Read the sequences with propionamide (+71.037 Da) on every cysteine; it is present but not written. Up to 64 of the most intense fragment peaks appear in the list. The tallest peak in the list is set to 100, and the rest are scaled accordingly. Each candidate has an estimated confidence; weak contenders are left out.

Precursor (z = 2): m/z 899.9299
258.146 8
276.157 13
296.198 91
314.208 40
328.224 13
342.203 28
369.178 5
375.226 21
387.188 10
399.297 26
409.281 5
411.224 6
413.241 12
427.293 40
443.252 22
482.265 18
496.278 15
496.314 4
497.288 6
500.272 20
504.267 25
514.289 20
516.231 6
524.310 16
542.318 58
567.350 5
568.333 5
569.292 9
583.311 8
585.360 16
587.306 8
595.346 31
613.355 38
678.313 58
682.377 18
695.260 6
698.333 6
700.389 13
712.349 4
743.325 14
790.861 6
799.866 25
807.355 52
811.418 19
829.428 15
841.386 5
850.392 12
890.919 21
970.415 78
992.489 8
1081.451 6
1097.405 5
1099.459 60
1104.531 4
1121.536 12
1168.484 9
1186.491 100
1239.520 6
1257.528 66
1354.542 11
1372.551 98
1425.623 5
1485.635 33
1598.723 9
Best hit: VTLLDASEYECEVEK
Confidence: 0.99
Mods: only the fixed ones
Formula: C77H123N17O30S
Calculated mass: 1797.8342 Da
Error: +6.1 ppm
Share of listed intensity explained: 88%
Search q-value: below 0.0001
Source protein: Band 4.1-like protein 1 (EPB41L1, Q9H4G0)
Protein positions: 101-115
Species: Homo sapiens
Ions assigned: {"y9": 1186.49, "y11": 1372.55, "b3-H2O": 296.20, "y7": 970.42, "y10": 1257.53, "y8": 1099.46, "b5": 542.32, "y5": 678.31, "y6": 807.36, "b4": 427.29, "b3": 314.21, "b6": 613.36, "y12": 1485.64, "b6-H2O": 595.35, "LLD internal": 342.20, "a4": 399.30, "y13 2+": 799.87, "y4": 504.27, "TLLD internal": 443.25, "parent-H2O 2+": 890.92, "y3": 375.23, "b8-H2O": 811.42, "b7-H2O": 682.38, "b5-H2O": 524.31, "a6": 585.36, "b8": 829.43, "y12 2+": 743.33, "b7": 700.39, "y2": 276.16, "TLL internal": 328.22, "LLDA internal": 413.24, "y14 2+": 850.39, "b10": 1121.54, "y11-H2O": 1354.54, "LDAS internal": 387.19, "y13": 1598.72, "y9-H2O": 1168.48, "y2-H2O": 258.15, "b9": 992.49, "y10-H2O": 1239.52, "y8-H2O": 1081.45, "y13-H2O 2+": 790.86, "b4-H2O": 409.28, "y14-H2O 2+": 841.39}

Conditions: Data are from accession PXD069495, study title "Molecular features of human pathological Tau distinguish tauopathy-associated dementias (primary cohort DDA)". The specimen is from Homo sapiens. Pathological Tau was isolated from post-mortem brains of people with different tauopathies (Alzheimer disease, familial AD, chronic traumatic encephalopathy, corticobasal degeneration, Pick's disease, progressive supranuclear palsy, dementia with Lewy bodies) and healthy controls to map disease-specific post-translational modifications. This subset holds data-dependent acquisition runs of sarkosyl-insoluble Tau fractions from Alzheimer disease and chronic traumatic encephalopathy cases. Proteolytic enzyme: trypsin. For these measurements the instrument was timsTOF Pro.